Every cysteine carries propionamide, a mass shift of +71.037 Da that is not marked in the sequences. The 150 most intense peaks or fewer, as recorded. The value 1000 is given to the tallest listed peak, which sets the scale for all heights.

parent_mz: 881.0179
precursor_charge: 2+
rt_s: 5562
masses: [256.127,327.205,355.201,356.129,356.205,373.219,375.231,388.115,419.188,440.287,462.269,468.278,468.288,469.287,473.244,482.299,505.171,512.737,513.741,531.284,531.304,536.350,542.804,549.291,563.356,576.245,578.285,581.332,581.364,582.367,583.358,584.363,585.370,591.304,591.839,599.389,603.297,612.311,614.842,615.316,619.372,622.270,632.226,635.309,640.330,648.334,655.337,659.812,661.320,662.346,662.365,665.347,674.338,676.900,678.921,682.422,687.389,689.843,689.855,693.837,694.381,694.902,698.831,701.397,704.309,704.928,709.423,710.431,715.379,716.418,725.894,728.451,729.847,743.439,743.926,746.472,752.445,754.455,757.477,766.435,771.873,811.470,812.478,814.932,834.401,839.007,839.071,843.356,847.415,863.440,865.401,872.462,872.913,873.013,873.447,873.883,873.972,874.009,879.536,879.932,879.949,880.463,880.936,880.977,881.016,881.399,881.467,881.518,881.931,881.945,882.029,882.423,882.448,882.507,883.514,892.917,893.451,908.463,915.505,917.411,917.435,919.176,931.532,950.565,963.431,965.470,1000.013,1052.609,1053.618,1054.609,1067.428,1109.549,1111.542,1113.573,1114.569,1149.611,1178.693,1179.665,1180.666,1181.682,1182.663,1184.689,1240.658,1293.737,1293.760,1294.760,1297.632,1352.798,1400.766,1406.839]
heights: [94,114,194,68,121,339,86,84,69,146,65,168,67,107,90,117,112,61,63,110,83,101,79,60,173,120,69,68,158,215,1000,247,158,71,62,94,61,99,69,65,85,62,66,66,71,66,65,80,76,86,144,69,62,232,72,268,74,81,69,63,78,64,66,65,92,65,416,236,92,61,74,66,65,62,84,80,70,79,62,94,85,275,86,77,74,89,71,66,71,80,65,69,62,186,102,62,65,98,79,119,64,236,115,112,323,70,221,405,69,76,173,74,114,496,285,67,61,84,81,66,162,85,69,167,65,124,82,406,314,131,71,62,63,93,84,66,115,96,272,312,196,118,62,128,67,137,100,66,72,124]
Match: SPAVLLQGLAEVPIPTR 99%
Modified residues: none
Calculated mass: 1760.0196 Da
Error: +0.9 ppm
Matched intensity: 35%
Protein: Sodium-driven chloride bicarbonate exchanger (SLC4A10, Q6U841)
Location: 353-369
Peptide ends: one end was not made by the enzyme
Fragment ions:
256.13	b3+
327.21	a4+
355.20	b4+
373.22	y3+
440.29	a5+
468.28	b5+
468.29	y4-H2O+
563.36	b6-H2O+
581.36	b6+
583.36	y5+
584.36	y5+ iso1
585.37	y5+ iso2
682.42	y6+
709.42	b7+
710.43	b7+ iso1
766.44	b8+
811.47	y7+
812.48	y7+ iso1
881.02	parent++
881.52	parent++ iso1
950.57	b10+
1052.61	y10+
1053.62	y10+ iso1
1178.69	b12+
1180.67	y11+
1293.76	y12+
1406.84	y13+

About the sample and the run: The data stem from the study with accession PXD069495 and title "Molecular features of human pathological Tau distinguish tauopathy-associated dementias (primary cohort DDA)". Material from Homo sapiens was analysed. Sample conditions: material: cerebral cortex; clinical group: chronic traumatic encephalopathy; extract: sarkosyl-insoluble fraction. Digestion was done with trypsin. Measurements were performed with timsTOF Pro as the instrument.